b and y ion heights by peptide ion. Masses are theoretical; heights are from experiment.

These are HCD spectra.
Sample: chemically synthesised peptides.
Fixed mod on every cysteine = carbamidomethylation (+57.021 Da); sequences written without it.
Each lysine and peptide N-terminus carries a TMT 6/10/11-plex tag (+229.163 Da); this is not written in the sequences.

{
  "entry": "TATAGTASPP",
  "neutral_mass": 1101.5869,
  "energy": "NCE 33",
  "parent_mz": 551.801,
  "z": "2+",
  "ms2": {"116.07": [60, "y1"],"213.12": [999, "y2"],"300.16": [40, "y3"],"331.22": [20, "b1"],"402.26": [30, "b2"],"503.30": [40, "b3"],"574.34": [60, "b4"],"631.36": [60, "b5"],"732.41": [110, "b6"],"803.45": [200, "b7"],"890.48": [410, "b8"]}
}

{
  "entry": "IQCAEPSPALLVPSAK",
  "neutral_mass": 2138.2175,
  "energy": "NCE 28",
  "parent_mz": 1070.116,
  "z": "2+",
  "ms2": {"343.25": [80, "b1"],"376.28": [120, "y1"],"447.31": [50, "y2"],"471.31": [60, "b2"],"631.40": [999, "y4"],"702.38": [90, "b4"],"730.47": [100, "y5"],"831.42": [509, "b5"],"843.55": [80, "y6"],"956.63": [30, "y7"],"1015.51": [110, "b7"],"1124.72": [60, "y9"],"1183.60": [60, "b9"],"1296.68": [80, "b10"],"1308.81": [270, "y11"],"1409.77": [130, "b11"],"1508.83": [370, "b12"]}
}

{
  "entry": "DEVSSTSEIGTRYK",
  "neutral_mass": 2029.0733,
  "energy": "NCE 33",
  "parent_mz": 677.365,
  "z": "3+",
  "ms2": {"345.20": [440, "b1"],"348.22": [50, "y3++"],"376.28": [340, "y1"],"398.75": [30, "y4++"],"427.26": [90, "y5++"],"474.24": [450, "b2"],"483.80": [999, "y6++"],"539.34": [390, "y2"],"548.32": [30, "y7++"],"573.31": [230, "b3"],"591.84": [60, "y8++"],"642.36": [80, "y9++"],"660.34": [160, "b4"],"685.88": [70, "y10++"],"729.39": [250, "y11++"],"746.38": [100, "b12++"],"747.37": [110, "b5"],"778.93": [170, "y12++"],"796.49": [10, "y4"],"827.91": [30, "b13++"],"843.45": [190, "y13++"],"848.42": [80, "b6"],"853.51": [60, "y5"],"935.45": [80, "b7"],"966.59": [30, "y6"],"1064.49": [240, "b8"],"1095.64": [10, "y7"],"1177.58": [30, "b9"],"1182.67": [40, "y8"],"1234.60": [20, "b10"],"1283.72": [20, "y9"],"1370.75": [20, "y10"],"1457.78": [50, "y11"]}
}

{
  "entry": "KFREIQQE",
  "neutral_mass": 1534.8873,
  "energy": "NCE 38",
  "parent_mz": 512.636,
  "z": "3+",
  "ms2": {"148.06": [330, "y1"],"276.12": [82, "y2"],"294.22": [103, "b1++"],"445.80": [134, "b3++"],"510.32": [360, "b4++"],"566.87": [330, "b5++"],"630.90": [999, "b6++"],"694.92": [206, "b7++"],"802.41": [155, "y6"],"949.47": [41, "y7"]}
}

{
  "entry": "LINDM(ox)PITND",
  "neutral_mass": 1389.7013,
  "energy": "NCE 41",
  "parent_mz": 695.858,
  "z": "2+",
  "ms2": {"248.09": [30, "y2"],"343.25": [140, "b1"],"349.14": [10, "y3"],"456.34": [130, "b2"],"570.38": [120, "b3"],"685.41": [999, "b4"],"832.44": [230, "b5"],"929.50": [10, "b6"]}
}

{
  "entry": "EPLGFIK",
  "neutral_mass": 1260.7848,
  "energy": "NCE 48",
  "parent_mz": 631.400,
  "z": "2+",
  "ms2": {"359.21": [999, "b1"],"376.28": [719, "y1"],"456.27": [200, "b2"],"489.36": [250, "y2"],"569.35": [90, "b3"],"626.37": [160, "b4"],"636.43": [70, "y3"],"693.45": [180, "y4"],"773.44": [60, "b5"],"806.53": [70, "y5"],"886.52": [10, "b6"],"903.59": [110, "y6"]}
}

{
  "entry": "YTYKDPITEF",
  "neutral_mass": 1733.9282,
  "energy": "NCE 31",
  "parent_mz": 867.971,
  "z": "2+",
  "ms2": {"393.23": [60, "b1"],"396.18": [10, "y3"],"494.28": [30, "b2"],"565.32": [999, "b5++"],"606.31": [40, "y5"],"613.84": [70, "b6++"],"670.39": [220, "b7++"],"720.91": [90, "b8++"],"785.43": [170, "b9++"],"1014.60": [20, "b4"],"1078.60": [20, "y7"],"1129.63": [80, "b5"],"1241.66": [20, "y8"],"1339.77": [10, "b7"],"1342.71": [30, "y9"]}
}

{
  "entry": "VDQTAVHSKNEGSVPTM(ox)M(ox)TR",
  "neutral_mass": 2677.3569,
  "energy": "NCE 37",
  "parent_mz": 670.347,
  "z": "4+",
  "ms2": {"175.12": [110, "y1"],"276.17": [40, "y2"],"329.24": [90, "b1"],"384.67": [280, "y6++"],"444.27": [380, "b2"],"475.61": [160, "b9+++"],"490.77": [270, "b7++"],"506.23": [40, "y9++"],"513.63": [170, "b10+++"],"534.29": [180, "b8++"],"556.64": [370, "b11+++"],"572.32": [260, "b3"],"575.65": [390, "b12+++"],"604.66": [699, "b13+++"],"612.64": [60, "y14+++"],"637.68": [290, "b14+++"],"673.37": [380, "b4"],"744.41": [999, "b5"],"768.34": [370, "y6"],"806.41": [60, "y12++"],"843.48": [709, "b6"],"849.92": [150, "y13++"],"862.97": [80, "b12++"],"906.49": [210, "b13++"],"918.45": [110, "y14++"],"956.02": [130, "b14++"],"980.54": [40, "b7"]}
}

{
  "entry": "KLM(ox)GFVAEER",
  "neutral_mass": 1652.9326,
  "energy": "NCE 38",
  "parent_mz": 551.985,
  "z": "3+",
  "ms2": {"175.12": [819, "y1"],"294.22": [270, "b1++"],"304.16": [999, "y2"],"350.76": [180, "b2++"],"424.28": [50, "b3++"],"433.20": [20, "y3"],"452.79": [50, "b4++"],"504.24": [110, "y4"],"526.32": [150, "b5++"],"575.86": [150, "b6++"],"587.43": [50, "b1"],"603.31": [80, "y5"],"611.38": [110, "b7++"],"675.90": [80, "b8++"],"740.42": [30, "b9++"],"807.40": [170, "y7"]}
}

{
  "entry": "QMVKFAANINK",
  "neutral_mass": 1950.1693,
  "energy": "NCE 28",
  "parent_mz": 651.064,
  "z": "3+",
  "ms2": {"358.23": [500, "b1"],"376.28": [500, "y1"],"473.30": [666, "b4++"],"489.27": [333, "b2"],"490.32": [666, "y2"],"546.84": [500, "b5++"],"582.35": [833, "b6++"],"588.34": [333, "b3"],"603.40": [333, "y3"],"617.87": [666, "b7++"],"674.89": [999, "b8++"],"682.43": [333, "y8++"],"717.45": [666, "y4"],"731.44": [333, "b9++"],"731.96": [333, "y9++"],"788.48": [999, "y5"],"797.48": [666, "y10++"],"859.52": [333, "y6"],"1006.59": [500, "y7"]}
}

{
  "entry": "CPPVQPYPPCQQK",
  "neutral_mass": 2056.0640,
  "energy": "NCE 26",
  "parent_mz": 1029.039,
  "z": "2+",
  "ms2": {"376.28": [40, "y1"],"390.20": [330, "b1"],"487.25": [30, "b2"],"493.77": [10, "y6++"],"504.33": [20, "y2"],"632.39": [10, "y3"],"683.37": [150, "b4"],"785.92": [10, "y11++"],"792.42": [10, "y4"],"811.43": [340, "b5"],"834.44": [999, "y12++"],"889.48": [40, "y5"],"908.49": [10, "b6"],"986.53": [549, "y6"],"1071.55": [330, "b7"],"1149.59": [30, "y7"],"1246.65": [320, "y8"],"1374.70": [60, "y9"],"1570.82": [30, "y11"],"1667.88": [180, "y12"],"1681.80": [10, "b12"]}
}